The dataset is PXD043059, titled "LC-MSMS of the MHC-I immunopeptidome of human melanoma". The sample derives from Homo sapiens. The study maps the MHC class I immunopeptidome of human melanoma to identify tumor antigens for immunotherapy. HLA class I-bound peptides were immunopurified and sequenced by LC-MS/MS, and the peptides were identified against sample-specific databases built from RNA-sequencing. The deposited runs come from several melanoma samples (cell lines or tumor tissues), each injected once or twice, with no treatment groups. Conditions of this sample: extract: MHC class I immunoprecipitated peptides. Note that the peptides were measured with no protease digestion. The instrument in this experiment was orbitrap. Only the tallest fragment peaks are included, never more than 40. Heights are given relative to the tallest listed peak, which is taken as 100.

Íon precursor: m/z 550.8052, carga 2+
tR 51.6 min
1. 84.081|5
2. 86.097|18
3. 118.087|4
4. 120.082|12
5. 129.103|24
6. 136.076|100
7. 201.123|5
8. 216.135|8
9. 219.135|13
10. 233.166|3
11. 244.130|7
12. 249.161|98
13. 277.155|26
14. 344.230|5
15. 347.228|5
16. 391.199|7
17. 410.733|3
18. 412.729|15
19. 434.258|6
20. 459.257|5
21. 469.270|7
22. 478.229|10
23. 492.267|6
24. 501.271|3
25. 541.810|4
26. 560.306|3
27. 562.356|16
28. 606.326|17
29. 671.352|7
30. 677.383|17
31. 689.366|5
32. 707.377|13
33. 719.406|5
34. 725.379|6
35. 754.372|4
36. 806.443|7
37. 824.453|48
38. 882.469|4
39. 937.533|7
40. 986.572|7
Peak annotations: 118.087 [y1 +V]; 219.135 [y2 +T]; 347.228 [y3 +K]; 434.258 [y4 +S]; 562.356 [y5 +K]; 677.383 [y6 +D]; 824.453 [y7 +F]; 412.729 [y7++]; 937.533 [y8 +L]; 469.270 [y8++]; 277.155 [b2 +YL]; 754.372 [b6]; 882.469 [b7 +K]; 492.267 [b8++ +T]; 201.123 [y2-H2O]; 806.443 [y7-H2O]; 249.161 [a2]; 216.135 [KS internal]; 244.130 [DK internal]; 344.230 [KSK internal]; 391.199 [FDK internal]; 459.257 [DKSK internal]; 478.229 [FDKS internal]; 84.081 [imm. K-NH3]; 86.097 [imm. L/I]; 120.082 [imm. F]; 136.076 [imm. Y]
Ranked matches:
#1 YLFDKSKTV: 0.99
Molecular formula: C52H81N11O15
Error: +4.1 ppm
Cleavages seen: 8 of 8
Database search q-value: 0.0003
Organism: Homo sapiens
Residues whose order the peaks leave open: none